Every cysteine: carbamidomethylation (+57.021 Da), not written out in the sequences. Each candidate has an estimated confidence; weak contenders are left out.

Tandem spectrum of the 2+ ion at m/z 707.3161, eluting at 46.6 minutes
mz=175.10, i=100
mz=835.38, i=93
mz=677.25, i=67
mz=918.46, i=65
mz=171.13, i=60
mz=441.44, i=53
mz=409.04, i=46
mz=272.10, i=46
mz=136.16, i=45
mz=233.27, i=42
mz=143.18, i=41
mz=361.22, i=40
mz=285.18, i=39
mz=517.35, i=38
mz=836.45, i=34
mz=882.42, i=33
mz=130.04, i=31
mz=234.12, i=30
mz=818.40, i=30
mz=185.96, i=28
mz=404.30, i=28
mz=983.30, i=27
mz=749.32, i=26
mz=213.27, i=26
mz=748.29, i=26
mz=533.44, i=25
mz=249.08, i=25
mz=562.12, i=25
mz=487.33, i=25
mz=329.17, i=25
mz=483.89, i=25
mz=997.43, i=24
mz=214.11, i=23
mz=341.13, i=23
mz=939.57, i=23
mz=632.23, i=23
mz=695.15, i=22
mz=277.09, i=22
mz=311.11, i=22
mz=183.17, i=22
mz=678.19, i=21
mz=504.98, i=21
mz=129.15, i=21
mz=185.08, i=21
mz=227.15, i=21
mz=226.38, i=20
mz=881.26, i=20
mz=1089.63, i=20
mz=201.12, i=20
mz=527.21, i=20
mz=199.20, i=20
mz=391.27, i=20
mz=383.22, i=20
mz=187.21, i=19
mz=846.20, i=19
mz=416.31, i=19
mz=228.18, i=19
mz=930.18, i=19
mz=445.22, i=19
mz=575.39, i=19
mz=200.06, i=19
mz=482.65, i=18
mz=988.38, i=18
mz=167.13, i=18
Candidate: GLNFM(ox)SACGVADR (secure)
Modified residues: oxidation on M5
Molecular formula: C57H92N18O20S2
Error: -0.0 ppm
Intensity explained: 33%
Cleavages seen: 8 of 12
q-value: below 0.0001
Protein match: Phospho-2-dehydro-3-deoxyheptonate aldolase AroG (aroG, A0R033)
Position in protein: 224-236
Taxon: Mycolicibacterium smegmatis
Order not shown by the fragments: G1-L2, F4-M5, G9-V10, A11-D12
Fragment annotation:
143.18: a2
171.13: b2
175.10: y1
272.10: y2-H2O
285.18: b3
361.22: y3
404.30: a4
517.35: y5
677.25: y6
678.19: y6 isotope
748.29: y7
835.38: y8
836.45: y8 isotope

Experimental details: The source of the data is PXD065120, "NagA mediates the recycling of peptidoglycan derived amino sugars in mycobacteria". Sampled organism(s): Mycolicibacterium smegmatis. The sample: material: whole cells; medium: Middlebrook 7H9; time: mid-exponential phase (OD600 0.8); genotype: wild type. Protein cleavage by trypsin. Source instrument: Orbitrap Fusion. Fragment m/z values are accurate only to about 0.5.